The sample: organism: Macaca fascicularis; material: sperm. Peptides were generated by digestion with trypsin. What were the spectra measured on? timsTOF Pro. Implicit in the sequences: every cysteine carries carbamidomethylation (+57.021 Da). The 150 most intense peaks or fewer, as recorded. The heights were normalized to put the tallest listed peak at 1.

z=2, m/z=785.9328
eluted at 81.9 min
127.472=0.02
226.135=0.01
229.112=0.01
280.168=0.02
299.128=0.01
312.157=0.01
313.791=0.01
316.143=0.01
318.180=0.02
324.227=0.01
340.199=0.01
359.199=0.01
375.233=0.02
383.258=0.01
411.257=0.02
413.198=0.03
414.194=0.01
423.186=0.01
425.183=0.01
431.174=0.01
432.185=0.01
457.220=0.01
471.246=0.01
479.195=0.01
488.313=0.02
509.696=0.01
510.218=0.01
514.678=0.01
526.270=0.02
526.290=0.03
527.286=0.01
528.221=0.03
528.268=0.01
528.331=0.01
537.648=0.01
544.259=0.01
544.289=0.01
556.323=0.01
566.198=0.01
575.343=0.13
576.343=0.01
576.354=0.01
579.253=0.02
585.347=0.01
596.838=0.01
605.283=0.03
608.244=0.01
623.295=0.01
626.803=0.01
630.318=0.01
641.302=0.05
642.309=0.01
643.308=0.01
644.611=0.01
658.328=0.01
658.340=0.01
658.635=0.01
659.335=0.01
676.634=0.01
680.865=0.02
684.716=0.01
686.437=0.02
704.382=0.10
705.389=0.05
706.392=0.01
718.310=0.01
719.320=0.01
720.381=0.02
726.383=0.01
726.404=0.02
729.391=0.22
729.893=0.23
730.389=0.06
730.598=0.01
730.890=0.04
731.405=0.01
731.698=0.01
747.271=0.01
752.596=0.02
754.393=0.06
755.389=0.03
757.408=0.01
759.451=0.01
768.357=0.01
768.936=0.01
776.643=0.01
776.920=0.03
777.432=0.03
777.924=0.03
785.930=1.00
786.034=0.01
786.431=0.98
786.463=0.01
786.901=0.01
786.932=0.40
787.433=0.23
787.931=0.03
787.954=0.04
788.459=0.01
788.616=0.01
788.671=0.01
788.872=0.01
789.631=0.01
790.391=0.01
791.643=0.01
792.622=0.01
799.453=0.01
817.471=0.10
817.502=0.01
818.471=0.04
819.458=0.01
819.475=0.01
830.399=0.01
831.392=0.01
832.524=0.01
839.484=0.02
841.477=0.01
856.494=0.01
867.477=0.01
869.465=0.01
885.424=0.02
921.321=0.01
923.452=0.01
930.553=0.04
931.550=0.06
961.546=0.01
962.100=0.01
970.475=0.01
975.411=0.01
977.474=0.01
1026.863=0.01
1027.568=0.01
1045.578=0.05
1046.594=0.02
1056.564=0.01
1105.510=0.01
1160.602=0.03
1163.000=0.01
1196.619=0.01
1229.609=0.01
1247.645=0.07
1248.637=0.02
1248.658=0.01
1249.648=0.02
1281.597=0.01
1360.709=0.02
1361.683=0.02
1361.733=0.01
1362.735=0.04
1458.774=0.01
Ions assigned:
y3 375.233
y4 488.313
y5 575.343
y6 704.382
y7 817.471
y8 930.553
y9 1045.578
y10 1160.602
y11 1247.645
y12 1360.709
y12(2+) 680.865
y13(2+) 729.391
b3 324.227
b4 411.257
b5 526.290
b6 641.302
b7 754.393
b8 867.477
b11 1196.619
y7-H2O 799.453
y9-H2O 1027.568
y11-H2O 1229.609
y13-H2O(2+) 720.381
b6-H2O 623.295
a8 839.484
parent-H2O(2+) 776.920
parent-NH3(2+) 777.432
parent(2+) 785.930
int(PLSD) 413.198
int(LSDD) 431.174
y5 iso1 576.343
b6 iso1 642.309
b6 iso2 643.308
y6 iso1 705.389
y6 iso2 706.392
y13(2+) iso1 729.893
y13(2+) iso2 730.389
y13(2+) iso3 730.890
b7 iso1 755.389
parent(2+) iso1 786.431
parent(2+) iso2 786.932
parent(2+) iso3 787.433
y7 iso1 818.471
y7 iso2 819.475
y11 iso1 1248.637
y11 iso1 1248.658
y11 iso2 1249.648
Proposed sequence: LPLSDDLLESLLSR (confidence 0.99)
Elemental formula: C69H119N17O24
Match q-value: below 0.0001
Precursor neutral mass: 1569.851 Da